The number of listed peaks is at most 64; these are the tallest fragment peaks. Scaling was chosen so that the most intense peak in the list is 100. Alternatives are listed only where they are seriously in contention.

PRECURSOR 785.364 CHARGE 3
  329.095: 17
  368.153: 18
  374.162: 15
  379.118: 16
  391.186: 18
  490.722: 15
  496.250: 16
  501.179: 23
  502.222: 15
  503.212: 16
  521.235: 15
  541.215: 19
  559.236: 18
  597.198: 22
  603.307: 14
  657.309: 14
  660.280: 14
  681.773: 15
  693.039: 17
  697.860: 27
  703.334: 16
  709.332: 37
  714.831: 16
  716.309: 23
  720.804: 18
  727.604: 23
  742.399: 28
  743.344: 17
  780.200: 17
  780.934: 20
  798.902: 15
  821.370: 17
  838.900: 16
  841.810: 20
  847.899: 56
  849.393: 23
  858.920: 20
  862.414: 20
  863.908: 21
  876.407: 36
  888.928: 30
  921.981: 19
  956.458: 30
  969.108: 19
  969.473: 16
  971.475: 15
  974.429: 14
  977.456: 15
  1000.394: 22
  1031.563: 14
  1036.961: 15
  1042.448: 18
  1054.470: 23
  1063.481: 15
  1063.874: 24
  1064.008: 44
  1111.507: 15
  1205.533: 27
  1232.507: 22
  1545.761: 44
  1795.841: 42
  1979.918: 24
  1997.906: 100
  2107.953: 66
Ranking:
#1 DLQSDTPLGDLWHHDFWGSK (confidence 90%)
PTMs: none
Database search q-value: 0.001
Organism: Mus musculus
Stretches of unproven order: D1-L2, S4-D5, P7-D10, L11-H13, H14-K20
Interpreted peaks:
541.215 b5-H2O
559.236 b5
660.280 b6
838.900 y14-H2O²⁺
847.899 y14²⁺
876.407 y7
1042.448 b10
1054.470 y18-H2O²⁺
1063.481 y18²⁺
1111.507 y19-NH3²⁺
1795.841 y15
1979.918 y17-H2O
1997.906 y17
2107.953 y18-H2O

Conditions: This one is from Mus musculus. Conditions of this sample: material: sperm from caudal epididymis; time: 8 weeks old; multiplexed genotypes: Tmem232 knockout and wild type. Digestion of the proteins employed trypsin. Analysis was carried out on timsTOF Pro. Peaks come from MaxQuant's processed lists, in which most multiply charged fragments are given as 1+.